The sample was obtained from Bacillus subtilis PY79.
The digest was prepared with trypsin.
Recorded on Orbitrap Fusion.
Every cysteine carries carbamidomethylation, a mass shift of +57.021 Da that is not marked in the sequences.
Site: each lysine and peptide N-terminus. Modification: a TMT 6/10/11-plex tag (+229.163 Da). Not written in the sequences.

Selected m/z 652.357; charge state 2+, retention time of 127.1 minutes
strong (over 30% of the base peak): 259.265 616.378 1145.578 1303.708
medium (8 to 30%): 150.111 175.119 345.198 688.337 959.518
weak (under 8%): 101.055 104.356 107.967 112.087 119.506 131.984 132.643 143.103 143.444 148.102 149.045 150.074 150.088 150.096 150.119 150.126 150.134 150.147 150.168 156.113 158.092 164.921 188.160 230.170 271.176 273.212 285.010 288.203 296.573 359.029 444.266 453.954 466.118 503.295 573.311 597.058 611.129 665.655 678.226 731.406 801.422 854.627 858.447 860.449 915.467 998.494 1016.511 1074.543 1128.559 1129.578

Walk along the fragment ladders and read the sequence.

Precursor record: m/z 652.357 | charge 2+ | neutral mass 1302.699 Da.

Here is the y series, read from the C-terminus and starting from water plus a proton (19.018):
y1 175.119: +156.101 = R
y2 288.203: +113.084 = L/I
y(n) 503.295: +215.092 = a gap (could be N + T, or Q + S, in either order)
y(n) 616.378: +113.083 = L/I
y(n) 731.406: +115.028 = D
y(n) 860.449: +129.043 = E
y(n) 959.518: +99.069 = V
From: last y ion; to: whole peptide (MH+); difference: 344.19 = D with the terminal +229.16

Reading from the N-terminal end, the b series starts at a proton (1.007):
b1 345.198: +344.191 = D with the terminal +229.16
b2 444.266: +99.068 = V
b3 573.311: +129.045 = E
b4 688.337: +115.026 = D
b5 801.422: +113.085 = L/I
b6 858.447: +57.025 = G
b7 915.467: +57.020 = G
b8 1016.511: +101.044 = T
The gap from the last b ion to the whole peptide (MH+, less water) is 269.19, which corresponds to a gap (could be L/I + R, in either order)

Result: DVEDLGGTLR, 1302.698 Da (calculated). The masses do not tell L from I, so that choice is not read from the ladders.

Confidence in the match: near certain
Peak identities: 112.087: imm R-NH3; 158.092: y1-NH3; 175.119: y1; 230.170: tag ion; 271.176: y2-NH3; 288.203: y2; 345.198: b1; 444.266: b2; 503.295: y5; 573.311: b3; 616.378: y6; 688.337: b4; 731.406: y7; 801.422: b5; 858.447: b6; 860.449: y8; 915.467: b7; 959.518: y9; 998.494: b8-H2O; 1016.511: b8; 1303.708: p